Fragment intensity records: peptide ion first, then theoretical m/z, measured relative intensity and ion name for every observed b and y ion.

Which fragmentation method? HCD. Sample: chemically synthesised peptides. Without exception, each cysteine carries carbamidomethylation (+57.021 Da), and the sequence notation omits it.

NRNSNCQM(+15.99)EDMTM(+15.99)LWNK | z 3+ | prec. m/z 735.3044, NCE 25
633.235, 999 (b10^2)
1054.470, 919 (y8)
261.156, 839 (y2)
808.402, 749 (y6)
447.235, 719 (y3)
511.201, 709 (b8^2)
586.269, 609 (b5)
1183.512, 589 (y9)
939.443, 559 (y7)
822.797, 470 (b13^2)
707.354, 460 (y5)
874.358, 440 (b7)
437.683, 370 (b7^2)
972.379, 340 (b15^2)
575.722, 330 (b9^2)
147.113, 320 (y1)
560.319, 320 (y4)
1330.548, 310 (y10)
746.300, 280 (b6)
665.777, 270 (y10^2)
879.339, 250 (b14^2)
1021.394, 160 (b8)
749.279, 150 (b12^2)
373.654, 130 (b6^2)
729.807, 120 (y11^2)
271.151, 110 (b2)
809.822, 110 (y12^2)
404.705, 90 (y6^2)
472.226, 90 (b4)

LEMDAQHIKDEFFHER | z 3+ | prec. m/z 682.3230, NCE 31
901.918, 999 (y14^2)
966.439, 400 (y15^2)
836.397, 340 (y13^2)
243.134, 330 (b2)
778.884, 210 (y12^2)
1107.522, 160 (y8)
679.336, 150 (y10^2)
979.427, 120 (y7)
175.119, 80 (y1)
864.400, 80 (y6)
588.289, 70 (y4)
735.357, 70 (y5)
554.265, 60 (y8^2)
1220.606, 60 (y9)
441.220, 50 (y3)
743.365, 40 (y11^2)
825.356, 40 (b7)
304.162, 20 (y2)
1357.665, 20 (y10)

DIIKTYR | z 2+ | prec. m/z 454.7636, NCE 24
340.708, 999 (y5^2)
567.325, 949 (y4)
229.118, 759 (b2)
680.409, 749 (y5)
439.230, 639 (y3)
397.250, 380 (y6^2)
342.202, 110 (b3)
284.166, 100 (y4^2)
175.119, 80 (y1)
338.182, 80 (y2)
571.345, 20 (b5)

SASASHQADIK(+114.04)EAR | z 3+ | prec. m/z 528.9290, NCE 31
713.855, 999 (y12^2)
159.076, 280 (b2)
591.305, 150 (y9^2)
617.337, 140 (y4)
634.821, 130 (y10^2)
670.339, 130 (y11^2)
916.485, 130 (y7)
375.199, 120 (y3)
1044.543, 110 (y8)
845.448, 90 (y6)
246.156, 70 (y2)
855.359, 70 (b9)
175.119, 60 (y1)
730.421, 60 (y5)
749.374, 60 (y13^2)
246.108, 50 (b3)
365.714, 40 (y5^2)

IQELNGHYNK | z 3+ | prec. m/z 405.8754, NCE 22
487.738, 999 (y8^2)
551.767, 724 (y9^2)
242.150, 350 (b2)
732.342, 275 (y6)
423.217, 225 (y7^2)
424.219, 175 (y3)
618.299, 175 (y5)
366.675, 150 (y6^2)
261.156, 125 (y2)
845.426, 125 (y7)
147.113, 100 (y1)
371.193, 75 (b3)
561.278, 75 (y4)
309.653, 50 (y5^2)
281.143, 25 (y4^2)

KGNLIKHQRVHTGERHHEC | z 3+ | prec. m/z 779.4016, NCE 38
905.935, 999 (y14^2)
841.887, 719 (y13^2)
962.477, 689 (y15^2)
445.150, 480 (y3)
1104.551, 450 (y18^2)
1019.019, 290 (y16^2)
413.251, 280 (b4)
1025.422, 260 (y8)
1076.041, 220 (y17^2)
1162.481, 220 (y9)
582.209, 210 (y4)
773.358, 210 (y12^2)
300.167, 170 (b3)
738.310, 170 (y5)
1261.549, 140 (y10)
526.335, 130 (b5)
924.374, 110 (y7)
179.048, 80 (y1)
186.124, 60 (b2)

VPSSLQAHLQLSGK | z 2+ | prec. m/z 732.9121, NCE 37
197.128, 999 (b2)
291.166, 999 (y3)
147.113, 759 (y1)
683.372, 679 (b7)
204.134, 599 (y2)
782.452, 599 (y7)
853.489, 569 (y8)
645.393, 549 (y6)
532.309, 539 (y5)
1268.696, 529 (y12)
981.548, 450 (y9)
404.250, 420 (y4)
591.336, 260 (y11^2)
531.291, 250 (b10^2)
371.193, 230 (b4)
1181.664, 200 (y11)
634.852, 190 (y12^2)
1094.632, 170 (y10)
284.160, 150 (b3)
547.819, 150 (y10^2)
820.431, 140 (b8)
484.277, 130 (b5)
1061.574, 130 (b10)
612.335, 110 (b6)

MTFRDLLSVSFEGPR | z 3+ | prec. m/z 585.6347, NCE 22
692.336, 999 (y6)
605.304, 440 (y5)
458.236, 360 (y4)
878.437, 350 (y8)
329.193, 320 (y3)
877.460, 210 (b7)
964.492, 190 (b8)
764.376, 170 (b6)
575.800, 160 (b10^2)
791.405, 160 (y7)
346.672, 150 (y6^2)
482.750, 150 (b8^2)
396.206, 110 (y7^2)
439.234, 100 (b7^2)
439.722, 100 (y8^2)
761.904, 100 (y13^2)
1063.560, 100 (b9)
812.428, 90 (y14^2)
303.156, 70 (y5^2)
382.692, 60 (b6^2)
532.284, 60 (b9^2)
233.095, 40 (b2)
272.172, 40 (y2)
496.264, 30 (y9^2)
1150.593, 30 (b10)
713.855, 20 (b12^2)
991.521, 20 (y9)
649.334, 10 (b11^2)
651.292, 10 (b5)

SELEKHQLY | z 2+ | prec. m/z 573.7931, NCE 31
217.082, 999 (b2)
426.714, 849 (b7^2)
465.756, 410 (y7^2)
483.256, 410 (b8^2)
182.081, 250 (y1)
295.165, 240 (y2)
852.421, 240 (b7)
930.504, 240 (y7)
688.378, 190 (y5)
817.420, 180 (y6)
330.166, 170 (b3)
560.283, 170 (y4)
459.209, 80 (b4)
724.362, 80 (b6)
530.277, 70 (y8^2)
423.224, 40 (y3)
965.505, 40 (b8)
409.214, 30 (y6^2)
587.304, 30 (b5)
362.685, 20 (b6^2)

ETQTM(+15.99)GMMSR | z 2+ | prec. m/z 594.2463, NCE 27
829.336, 999 (y7)
581.253, 749 (y5)
728.289, 739 (y6)
393.191, 330 (y3)
262.151, 280 (y2)
957.395, 260 (y8)
479.201, 210 (y8^2)
415.172, 150 (y7^2)
524.232, 110 (y4)
175.119, 100 (y1)
529.725, 90 (y9^2)
231.098, 80 (b2)
364.648, 80 (y6^2)
460.204, 70 (b4)
359.156, 40 (b3)
795.301, 30 (b7)
607.239, 20 (b5)

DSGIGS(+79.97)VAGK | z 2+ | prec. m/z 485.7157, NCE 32
598.260, 999 (y6)
275.171, 879 (y3)
147.113, 739 (y1)
203.066, 699 (b2)
204.134, 689 (y2)
768.365, 649 (y8)
260.088, 629 (b3)
374.240, 230 (y4)
711.344, 210 (y7)
356.175, 140 (y7^2)

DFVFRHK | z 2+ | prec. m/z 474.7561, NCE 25
587.341, 999 (y4)
686.410, 809 (y5)
263.103, 739 (b2)
417.243, 679 (y6^2)
343.708, 420 (y5^2)
802.399, 280 (b6)
147.113, 170 (y1)
665.341, 160 (b5)
440.273, 140 (y3)
362.171, 130 (b3)
284.172, 80 (y2)
401.703, 60 (b6^2)
294.174, 30 (y4^2)

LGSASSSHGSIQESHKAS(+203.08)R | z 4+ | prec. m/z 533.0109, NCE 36
171.113, 999 (b2)
672.651, 769 (y18^3)
536.267, 609 (y3)
664.362, 549 (y4)
653.644, 470 (y17^3)
673.339, 430 (y10^2)
701.850, 310 (y11^2)
770.379, 310 (y12^2)
600.954, 300 (y15^3)
175.119, 270 (y1)
624.633, 260 (y16^3)
513.922, 250 (y12^3)
258.145, 230 (b3)
888.453, 200 (y6)
857.411, 190 (y14^2)
801.421, 180 (y5)
444.730, 100 (y6^2)
401.214, 90 (y5^2)
571.943, 90 (y14^3)
900.927, 90 (y15^2)
1017.496, 90 (y7)
465.230, 60 (y2)
542.933, 60 (y13^3)